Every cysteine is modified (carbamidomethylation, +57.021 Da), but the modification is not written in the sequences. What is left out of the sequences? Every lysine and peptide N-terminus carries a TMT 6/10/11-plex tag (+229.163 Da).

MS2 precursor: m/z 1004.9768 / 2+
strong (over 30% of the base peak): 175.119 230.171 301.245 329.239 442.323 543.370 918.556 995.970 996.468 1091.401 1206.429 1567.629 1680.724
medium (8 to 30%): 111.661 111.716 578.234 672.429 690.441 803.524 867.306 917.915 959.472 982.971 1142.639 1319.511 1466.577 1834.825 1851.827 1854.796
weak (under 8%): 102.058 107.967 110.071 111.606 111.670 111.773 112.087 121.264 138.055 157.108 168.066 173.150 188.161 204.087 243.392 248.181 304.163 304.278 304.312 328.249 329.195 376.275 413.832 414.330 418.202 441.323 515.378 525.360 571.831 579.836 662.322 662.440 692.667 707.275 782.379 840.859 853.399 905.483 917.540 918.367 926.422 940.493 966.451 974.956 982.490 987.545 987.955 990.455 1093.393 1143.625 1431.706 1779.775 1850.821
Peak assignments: y1 = 175.119 | y2 = 304.163 | y3 = 418.202 | y4 = 578.234 | y5 = 707.275 | y6 = 867.306 | y8 = 1091.401 | y9 = 1206.429 | y10 = 1319.511 | y11 = 1466.577 | y12 = 1567.629 | y13 = 1680.724 | y13 2+ = 840.859 | b1 = 329.239 | b2 = 442.323 | b3 = 543.370 | b4 = 690.441 | b5 = 803.524 | b6 = 918.556 | b8 = 1142.639 | b8 2+ = 571.831 | b10 = 1431.706 | b12 2+ = 853.399 | b13 = 1834.825 | b13 2+ = 917.915 | y1-H2O = 157.108 | b3-H2O = 525.360 | b4-H2O = 672.429 | a1 = 301.245 | a2 = 414.330 | a3 = 515.378 | a4 = 662.440 | prec-H2O 2+ = 995.970 | prec-NH3 2+ = 996.468 | H immonium = 110.071 | R-NH3 immonium = 112.087 | whole tag = 230.171
Possible peptides:
#1 VLTFLDSHCECNER	very high
Molecular formula: C81[13C]4H134N23[15N]O28S2; Calculated mass: 2007.9345 Da; Mass error: +2.2 ppm; Cleavages seen: 12 of 13; Protein match: Polypeptide N-acetylgalactosaminyltransferase (Galnt2, D3ZFD2); Organism: Rattus norvegicus; Precursor neutral mass: 2007.939 Da

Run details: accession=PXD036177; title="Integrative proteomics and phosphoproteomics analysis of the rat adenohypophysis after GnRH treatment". Organism(s): Rattus norvegicus. The sample: material: adenohypophysis; multiplexed conditions: negative control and GnRH (gonadorelin) treated. The protease here was trypsin. The spectra come from Q Exactive HF, and fragmentation was by HCD.